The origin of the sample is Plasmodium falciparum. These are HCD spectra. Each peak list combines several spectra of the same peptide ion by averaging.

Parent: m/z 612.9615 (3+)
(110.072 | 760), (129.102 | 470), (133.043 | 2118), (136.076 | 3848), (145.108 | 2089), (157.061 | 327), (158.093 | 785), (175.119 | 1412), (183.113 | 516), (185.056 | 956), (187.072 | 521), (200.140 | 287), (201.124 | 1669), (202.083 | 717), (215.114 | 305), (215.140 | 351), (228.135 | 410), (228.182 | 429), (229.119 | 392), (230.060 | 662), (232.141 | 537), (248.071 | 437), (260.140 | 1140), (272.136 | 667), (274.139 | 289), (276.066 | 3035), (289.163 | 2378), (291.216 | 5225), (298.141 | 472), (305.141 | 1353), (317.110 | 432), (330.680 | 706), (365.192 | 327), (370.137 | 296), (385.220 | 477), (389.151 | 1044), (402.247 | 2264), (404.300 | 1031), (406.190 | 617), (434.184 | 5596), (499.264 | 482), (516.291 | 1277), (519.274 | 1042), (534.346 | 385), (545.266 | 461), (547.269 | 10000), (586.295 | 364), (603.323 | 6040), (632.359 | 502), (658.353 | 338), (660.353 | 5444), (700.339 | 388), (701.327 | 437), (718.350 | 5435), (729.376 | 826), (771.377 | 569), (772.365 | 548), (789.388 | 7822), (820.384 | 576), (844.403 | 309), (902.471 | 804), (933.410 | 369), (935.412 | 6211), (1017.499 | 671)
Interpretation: [iTRAQ4plex]-C[Carbamidomethyl]EILC[Carbamidomethyl]DIADSNLGGR
Probability: 0.99
Ion assignments: {"y1": 175.119, "y2": 232.141, "y3": 289.163, "y4": 402.247, "y5": 516.291, "y6": 603.323, "y7": 718.350, "y8": 789.388, "y9": 902.471, "y10": 1017.499, "b1": 305.141, "b2": 434.184, "b3": 547.269, "b4": 660.353, "b5": 820.384, "b6": 935.412, "y1-NH3": 158.093, "y2-NH3": 215.114, "y3-NH3": 272.136, "y4-NH3": 385.220, "y5-NH3": 499.264, "y6-NH3": 586.295, "y7-H2O": 700.339, "y7-NH3": 701.327, "y8-H2O": 771.377, "y8-NH3": 772.365, "a2": 406.190, "a3": 519.274, "a4": 632.359, "internal-AD": 187.072, "internal-NL-CO": 200.140, "internal-DI-CO": 201.124, "internal-SN": 202.083, "internal-NL": 228.135, "internal-DI": 229.119, "internal-C[Carbamidomethyl]D-CO": 248.071, "internal-C[Carbamidomethyl]D": 276.066, "internal-DSN": 317.110, "internal-LC[Carbamidomethyl]D": 389.151, "imm. C(cam)": 133.043, "intact tag": 145.108}